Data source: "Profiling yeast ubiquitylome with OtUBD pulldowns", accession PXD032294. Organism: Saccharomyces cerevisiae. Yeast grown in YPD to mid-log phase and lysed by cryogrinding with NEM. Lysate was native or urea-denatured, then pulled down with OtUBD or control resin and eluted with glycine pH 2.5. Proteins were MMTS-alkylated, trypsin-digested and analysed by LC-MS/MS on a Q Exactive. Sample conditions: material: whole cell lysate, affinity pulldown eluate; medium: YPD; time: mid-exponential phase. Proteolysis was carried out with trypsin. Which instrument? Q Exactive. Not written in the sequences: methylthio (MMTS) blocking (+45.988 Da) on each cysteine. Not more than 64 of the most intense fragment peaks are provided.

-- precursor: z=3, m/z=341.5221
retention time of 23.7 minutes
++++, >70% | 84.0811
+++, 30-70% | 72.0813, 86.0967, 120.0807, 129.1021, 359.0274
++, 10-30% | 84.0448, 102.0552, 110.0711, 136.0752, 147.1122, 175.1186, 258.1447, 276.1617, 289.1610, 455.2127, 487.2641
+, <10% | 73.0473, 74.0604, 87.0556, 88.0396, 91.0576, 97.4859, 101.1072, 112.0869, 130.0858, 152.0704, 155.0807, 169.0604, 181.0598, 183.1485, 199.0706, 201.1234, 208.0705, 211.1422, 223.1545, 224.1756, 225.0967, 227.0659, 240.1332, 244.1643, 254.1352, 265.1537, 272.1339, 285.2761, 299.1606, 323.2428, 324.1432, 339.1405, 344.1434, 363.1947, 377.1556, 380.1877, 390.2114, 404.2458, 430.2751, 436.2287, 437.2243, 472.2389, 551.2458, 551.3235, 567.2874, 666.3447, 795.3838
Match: KVEDFKEK - 99%
Molecular formula: C46H75N11O15; Mass error: +0.1 ppm; Intensity explained: 56%; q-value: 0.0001; Source protein: Mitochondrial import inner membrane translocase subunit TIM44 (TIM44, Q01852); Observed mass: 1021.544 Da; Residues whose order the peaks leave open: K1-V2, K6-E7
Interpreted peaks:
mz,ion
72.0813,immonium V
74.0604,y1^2+
84.0448,immonium E-H2O
84.0811,immonium K-NH3
88.0396,immonium D
101.1072,a1
102.0552,immonium E
120.0807,immonium F
129.1021,y1-H2O
130.0858,y1-NH3
147.1122,y1
211.1422,b2-NH3
258.1447,y2-H2O
276.1617,y4^2+
344.1434,int VED
404.2458,y3
455.2127,b4-NH3
472.2389,b4
551.3235,y4
666.3447,y5
795.3838,y6